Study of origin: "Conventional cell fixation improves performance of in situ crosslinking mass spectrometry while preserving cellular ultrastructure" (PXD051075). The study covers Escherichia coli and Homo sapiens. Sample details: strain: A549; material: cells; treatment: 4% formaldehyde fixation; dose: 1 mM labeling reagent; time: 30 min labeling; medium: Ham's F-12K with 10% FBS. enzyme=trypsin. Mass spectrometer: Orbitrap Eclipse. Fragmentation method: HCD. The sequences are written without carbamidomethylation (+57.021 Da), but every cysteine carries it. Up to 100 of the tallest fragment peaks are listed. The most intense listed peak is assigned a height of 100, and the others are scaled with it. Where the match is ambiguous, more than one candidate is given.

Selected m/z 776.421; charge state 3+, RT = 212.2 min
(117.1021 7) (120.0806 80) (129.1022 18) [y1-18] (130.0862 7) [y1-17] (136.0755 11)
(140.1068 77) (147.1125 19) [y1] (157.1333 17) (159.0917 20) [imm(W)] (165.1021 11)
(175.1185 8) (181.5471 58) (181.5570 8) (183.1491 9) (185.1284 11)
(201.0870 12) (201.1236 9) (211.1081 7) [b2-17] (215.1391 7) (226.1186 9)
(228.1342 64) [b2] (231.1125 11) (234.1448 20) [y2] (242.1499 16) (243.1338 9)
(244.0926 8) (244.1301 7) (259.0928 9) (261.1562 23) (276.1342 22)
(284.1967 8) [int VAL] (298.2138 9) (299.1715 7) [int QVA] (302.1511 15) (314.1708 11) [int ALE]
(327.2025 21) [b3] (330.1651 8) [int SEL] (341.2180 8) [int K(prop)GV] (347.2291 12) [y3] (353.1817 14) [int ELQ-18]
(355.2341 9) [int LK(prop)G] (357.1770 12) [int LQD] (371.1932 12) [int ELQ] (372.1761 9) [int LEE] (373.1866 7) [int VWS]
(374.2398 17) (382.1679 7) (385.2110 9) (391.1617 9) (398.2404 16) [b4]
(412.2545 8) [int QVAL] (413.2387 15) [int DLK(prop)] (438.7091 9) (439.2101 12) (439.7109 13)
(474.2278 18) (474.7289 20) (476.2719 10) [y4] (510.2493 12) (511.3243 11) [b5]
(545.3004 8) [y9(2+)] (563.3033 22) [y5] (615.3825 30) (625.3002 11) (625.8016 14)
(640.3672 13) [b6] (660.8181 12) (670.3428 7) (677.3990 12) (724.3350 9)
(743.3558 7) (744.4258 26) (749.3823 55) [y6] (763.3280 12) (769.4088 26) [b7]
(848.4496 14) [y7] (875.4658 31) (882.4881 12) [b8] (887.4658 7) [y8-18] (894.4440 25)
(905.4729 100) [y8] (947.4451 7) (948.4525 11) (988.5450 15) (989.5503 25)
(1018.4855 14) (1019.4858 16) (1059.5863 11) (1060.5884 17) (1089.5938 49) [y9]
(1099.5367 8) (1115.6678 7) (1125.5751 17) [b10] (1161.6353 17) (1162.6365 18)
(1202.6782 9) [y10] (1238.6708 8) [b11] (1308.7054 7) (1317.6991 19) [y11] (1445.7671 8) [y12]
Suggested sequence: VQVALEELQDLK(prop)GVWSELSK (0.90)
Modifications: propionylation on K12
Formula: C105H171N25O34
Monoisotopic mass: 2326.2420 Da
Matched intensity: 43%
Bonds covered: 18 of 19
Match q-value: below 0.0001
Organism: Homo sapiens
Residues the ladder does not order: V1-Q2